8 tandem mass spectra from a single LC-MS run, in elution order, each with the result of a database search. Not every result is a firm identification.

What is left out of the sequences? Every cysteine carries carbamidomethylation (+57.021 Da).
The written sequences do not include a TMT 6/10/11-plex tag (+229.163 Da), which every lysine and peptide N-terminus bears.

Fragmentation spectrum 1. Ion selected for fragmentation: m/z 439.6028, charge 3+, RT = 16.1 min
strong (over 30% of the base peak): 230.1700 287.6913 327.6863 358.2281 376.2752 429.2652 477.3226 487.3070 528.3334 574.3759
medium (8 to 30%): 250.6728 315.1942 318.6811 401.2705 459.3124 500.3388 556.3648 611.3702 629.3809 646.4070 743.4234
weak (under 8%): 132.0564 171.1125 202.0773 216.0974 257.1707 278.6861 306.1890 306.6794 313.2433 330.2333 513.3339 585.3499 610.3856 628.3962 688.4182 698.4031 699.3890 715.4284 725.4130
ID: QAVTNPTK (confidence 99%)
Modified residues: only the fixed ones; Formula: C52[13C]8H103N13[15N]2O17; Theoretical neutral mass: 1315.7865 Da; Protein match: Chaperone protein DnaK (dnaK, A0A5R9PKU0); Observed mass: 1315.787 Da
Interpreted peaks: 376.2752: y1, 477.3226: y2, 574.3759: y3, 287.6913: y3^2, 688.4182: y4, 358.2281: b1, 429.2652: b2, 528.3334: b3, 629.3809: b4, 743.4234: b5, 459.3124: y2-18, 556.3648: y3-18, 278.6861: y3-18^2, 611.3702: b4-18, 725.4130: b5-18, 330.2333: a1, 401.2705: a2, 500.3388: a3, 715.4284: a5, 171.1125: internal-AV, 216.0974: internal-TN, 230.1700: intact tag

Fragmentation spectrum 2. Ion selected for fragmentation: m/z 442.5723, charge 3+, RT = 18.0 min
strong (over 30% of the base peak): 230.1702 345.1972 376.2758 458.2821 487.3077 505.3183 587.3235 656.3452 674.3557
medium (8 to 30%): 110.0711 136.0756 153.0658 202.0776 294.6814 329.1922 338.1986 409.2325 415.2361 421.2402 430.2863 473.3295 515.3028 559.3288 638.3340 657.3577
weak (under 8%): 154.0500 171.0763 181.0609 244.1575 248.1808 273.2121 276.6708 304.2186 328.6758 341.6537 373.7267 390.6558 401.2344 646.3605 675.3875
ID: DLESM[+15.9949]EK (confidence 99%)
Modified residues: oxidation on M5; Formula: C50[13C]8H98N10[15N]2O20S; Theoretical neutral mass: 1324.6950 Da; Protein match: Uncharacterized protein (EU348_05625, A0A411DK28); Observed mass: 1324.695 Da
Interpreted peaks: 376.2758: y1, 505.3183: y2, 345.1972: b1, 458.2821: b2, 587.3235: b3, 674.3557: b4, 487.3077: y2-18, 244.1575: y2-18^2, 675.3875: y4-64, 656.3452: b4-18, 430.2863: a2, 559.3288: a3, 646.3605: a4, 421.2402: prec-64^3, 230.1702: intact tag

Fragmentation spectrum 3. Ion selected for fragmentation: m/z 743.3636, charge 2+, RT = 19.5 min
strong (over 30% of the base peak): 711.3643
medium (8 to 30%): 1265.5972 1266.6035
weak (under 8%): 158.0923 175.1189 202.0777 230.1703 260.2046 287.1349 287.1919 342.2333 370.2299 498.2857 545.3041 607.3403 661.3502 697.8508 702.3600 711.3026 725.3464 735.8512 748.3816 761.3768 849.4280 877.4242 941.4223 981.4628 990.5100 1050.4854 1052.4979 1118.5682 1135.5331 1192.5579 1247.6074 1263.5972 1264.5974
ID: GM[+15.9949]AGYSELQER (confidence 90%)
Modified residues: oxidation on M2; Formula: C59[13C]4H101N16[15N]O22S; Theoretical neutral mass: 1484.7132 Da; Observed mass: 1484.713 Da
Interpreted peaks: 175.1189: y1, 545.3041: y4, 761.3768: y6, 981.4628: y8, 1052.4979: y9, 287.1919: b1, 725.3464: b5, 941.4223: b7, 158.0923: y1-17, 287.1349: y2-17, 1135.5331: y10-64, 370.2299: b2-64, 498.2857: b4-64, 661.3502: b5-64, 748.3816: b6-64, 877.4242: b7-64, 990.5100: b8-64, 1118.5682: b9-64, 1247.6074: b10-64, 711.3643: prec-64^2, 230.1703: intact tag

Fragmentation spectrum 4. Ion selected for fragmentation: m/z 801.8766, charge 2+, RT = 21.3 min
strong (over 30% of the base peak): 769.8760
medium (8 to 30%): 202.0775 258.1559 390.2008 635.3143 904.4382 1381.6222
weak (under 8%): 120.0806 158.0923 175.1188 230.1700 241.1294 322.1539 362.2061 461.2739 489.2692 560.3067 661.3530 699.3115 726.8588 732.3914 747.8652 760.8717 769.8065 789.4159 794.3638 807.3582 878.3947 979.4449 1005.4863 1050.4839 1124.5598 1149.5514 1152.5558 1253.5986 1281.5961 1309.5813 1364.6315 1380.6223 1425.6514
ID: CVATAGDTFEM[+15.9949]R (confidence 99%)
Modified residues: oxidation on M11; Formula: C63[13C]4H108N17[15N]O23S2; Theoretical neutral mass: 1601.7381 Da; Observed mass: 1601.739 Da
Interpreted peaks: 175.1188: y1, 322.1539: y2, 699.3115: y5, 390.2008: b1, 489.2692: b2, 560.3067: b3, 661.3530: b4, 732.3914: b5, 789.4159: b6, 904.4382: b7, 1005.4863: b8, 1152.5558: b9, 1281.5961: b10, 158.0923: y1-17, 258.1559: y2-64, 635.3143: y5-64, 807.3582: y7-64, 878.3947: y8-64, 979.4449: y9-64, 1050.4839: y10-64, 1149.5514: y11-64, 1364.6315: b11-64, 362.2061: a1, 461.2739: a2, 1124.5598: a9, 1253.5986: a10, 769.8760: prec-64^2, 120.0806: imm(F), 230.1700: intact tag

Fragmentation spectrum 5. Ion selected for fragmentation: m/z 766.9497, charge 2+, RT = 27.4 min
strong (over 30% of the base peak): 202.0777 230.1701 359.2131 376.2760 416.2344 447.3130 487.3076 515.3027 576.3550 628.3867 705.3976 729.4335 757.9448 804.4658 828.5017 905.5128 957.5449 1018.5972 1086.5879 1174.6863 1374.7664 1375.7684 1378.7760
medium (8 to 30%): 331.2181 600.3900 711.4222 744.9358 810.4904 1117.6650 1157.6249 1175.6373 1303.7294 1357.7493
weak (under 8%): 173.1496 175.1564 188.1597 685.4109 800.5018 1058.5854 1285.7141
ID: EGVITVEEAK (confidence 99%)
Modified residues: only the fixed ones; Formula: C62[13C]8H119N13[15N]2O22; Theoretical neutral mass: 1531.8863 Da; Observed mass: 1531.885 Da
Interpreted peaks: 376.2760: y1, 447.3130: y2, 576.3550: y3, 705.3976: y4, 804.4658: y5, 905.5128: y6, 1018.5972: y7, 1117.6650: y8, 1174.6863: y9, 359.2131: b1, 416.2344: b2, 515.3027: b3, 628.3867: b4, 729.4335: b5, 828.5017: b6, 957.5449: b7, 1086.5879: b8, 1157.6249: b9, 711.4222: b5-18, 810.4904: b6-18, 331.2181: a1, 487.3076: a3, 600.3900: a4, 800.5018: a6, 1058.5854: a8, 757.9448: prec-18^2, 230.1701: intact tag

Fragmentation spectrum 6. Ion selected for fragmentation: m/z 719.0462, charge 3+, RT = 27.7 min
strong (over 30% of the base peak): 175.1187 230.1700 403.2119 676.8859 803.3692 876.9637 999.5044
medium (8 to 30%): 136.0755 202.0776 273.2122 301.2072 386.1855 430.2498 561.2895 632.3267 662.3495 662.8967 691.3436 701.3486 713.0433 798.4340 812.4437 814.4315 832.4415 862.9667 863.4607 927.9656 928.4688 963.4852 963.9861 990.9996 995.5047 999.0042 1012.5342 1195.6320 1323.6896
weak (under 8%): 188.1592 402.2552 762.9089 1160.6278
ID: AEMASIYKPSSEPMR (confidence 99%)
Modified residues: only the fixed ones; Formula: C88[13C]8H157N21[15N]2O28S2; Theoretical neutral mass: 2154.1219 Da; Protein match: non-specific protein-tyrosine kinase (EU348_12755, A0A411DNQ4); Observed mass: 2154.117 Da
Interpreted peaks: 175.1187: y1, 403.2119: y3, 803.3692: y7, 1160.6278: y8, 1323.6896: y9, 662.3495: y9^2, 927.9656: y14^2, 301.2072: b1, 430.2498: b2, 561.2895: b3, 632.3267: b4, 832.4415: b6, 995.5047: b7, 676.8859: b8^2, 812.4437: b11^2, 876.9637: b12^2, 386.1855: y3-17, 701.3486: b5-18, 814.4315: b6-18, 273.2122: a1, 402.2552: a2, 713.0433: prec-18^3, 136.0755: imm(Y), 230.1700: intact tag, 928.4688: y14^2 13C

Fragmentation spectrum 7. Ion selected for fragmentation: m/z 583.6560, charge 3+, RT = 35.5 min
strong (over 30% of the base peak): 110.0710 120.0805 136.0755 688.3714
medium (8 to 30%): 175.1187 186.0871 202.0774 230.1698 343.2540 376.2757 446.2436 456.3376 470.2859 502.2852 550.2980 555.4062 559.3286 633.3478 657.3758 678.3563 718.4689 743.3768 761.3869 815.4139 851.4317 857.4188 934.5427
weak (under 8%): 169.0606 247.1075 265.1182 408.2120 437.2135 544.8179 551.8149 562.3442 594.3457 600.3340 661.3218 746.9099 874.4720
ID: LLVYTDHQIFDR (confidence 50%); or ILVYTDHQIFDR (confidence 50%)
The I/L forms fit the peaks equally well.
Observed mass: 1747.946 Da
Interpreted peaks (top candidate): 175.1187: y1, 437.2135: y3, 550.2980: y4, 678.3563: y5, 815.4139: y6, 408.2120: y6^2, 343.2540: b1, 456.3376: b2, 555.4062: b3, 718.4689: b4, 934.5427: b6, 600.3340: b8^2, 247.1075: internal-YT-18, 265.1182: internal-YT, 110.0710: imm(H), 120.0805: imm(F), 136.0755: imm(Y), 230.1698: intact tag

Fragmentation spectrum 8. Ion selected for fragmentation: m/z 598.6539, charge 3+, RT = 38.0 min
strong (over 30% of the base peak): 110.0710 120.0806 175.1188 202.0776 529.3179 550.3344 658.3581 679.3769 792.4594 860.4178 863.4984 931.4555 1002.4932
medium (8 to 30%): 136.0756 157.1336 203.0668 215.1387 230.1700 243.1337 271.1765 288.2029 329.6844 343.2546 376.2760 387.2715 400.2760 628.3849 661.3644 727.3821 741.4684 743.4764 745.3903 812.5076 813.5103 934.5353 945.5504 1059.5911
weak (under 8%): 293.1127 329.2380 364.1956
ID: LGEESDAALEYVIR (confidence 99%)
Modified residues: only the fixed ones; Formula: C76[13C]4H129N18[15N]O27; Theoretical neutral mass: 1792.9410 Da; Protein match: Efflux RND transporter permease subunit (EU348_18560, A0A411DRR7); Observed mass: 1792.940 Da
Interpreted peaks: 175.1188: y1, 288.2029: y2, 387.2715: y3, 550.3344: y4, 679.3769: y5, 792.4594: y6, 863.4984: y7, 934.5353: y8, 343.2546: b1, 400.2760: b2, 529.3179: b3, 658.3581: b4, 745.3903: b5, 860.4178: b6, 931.4555: b7, 1002.4932: b8, 271.1765: y2-17, 661.3644: y5-18, 727.3821: b5-18, 203.0668: internal-SD, 215.1387: internal-LE-28, 243.1337: internal-LE, 293.1127: internal-EY, 136.0756: imm(Y), 230.1700: intact tag

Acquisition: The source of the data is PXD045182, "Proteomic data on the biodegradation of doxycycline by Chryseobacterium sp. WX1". The sample derives from Chryseobacterium sp. P567. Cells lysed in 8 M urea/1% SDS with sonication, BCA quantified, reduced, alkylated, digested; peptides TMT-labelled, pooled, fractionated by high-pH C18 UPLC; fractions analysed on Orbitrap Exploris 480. Sample details: strain: WX1; material: cells; time: 24 h; medium: doxycycline degradation medium. Peptides were generated by digestion with trypsin. Peptides were fragmented with HCD and the spectra were recorded on Orbitrap Exploris 480.